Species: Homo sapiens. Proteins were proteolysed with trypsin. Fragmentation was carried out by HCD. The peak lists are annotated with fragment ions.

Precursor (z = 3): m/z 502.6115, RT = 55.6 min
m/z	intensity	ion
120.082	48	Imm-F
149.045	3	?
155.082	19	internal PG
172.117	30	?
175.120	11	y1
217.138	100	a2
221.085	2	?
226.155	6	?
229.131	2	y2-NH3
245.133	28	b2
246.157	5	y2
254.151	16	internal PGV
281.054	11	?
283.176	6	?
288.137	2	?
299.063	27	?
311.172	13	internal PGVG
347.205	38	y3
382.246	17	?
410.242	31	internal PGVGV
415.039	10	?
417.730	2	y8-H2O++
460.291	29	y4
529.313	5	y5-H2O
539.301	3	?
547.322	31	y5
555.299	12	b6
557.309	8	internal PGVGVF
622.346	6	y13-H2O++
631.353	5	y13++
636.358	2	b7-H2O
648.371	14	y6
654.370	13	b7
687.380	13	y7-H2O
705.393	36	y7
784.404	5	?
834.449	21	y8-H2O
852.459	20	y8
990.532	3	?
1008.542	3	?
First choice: MLPGVGVFGTSLTAR
P(correct): 99%
Formula: C67H112N18O19S
Cleavages seen: 10 of 14
Protein: Glucose-fructose oxidoreductase domain-containing protein 1 (GFOD1, Q9NXC2)
Species: Homo sapiens
Neutral mass: 1504.813 Da
Order not fixed by the main ion series: M1-L2, P3-G6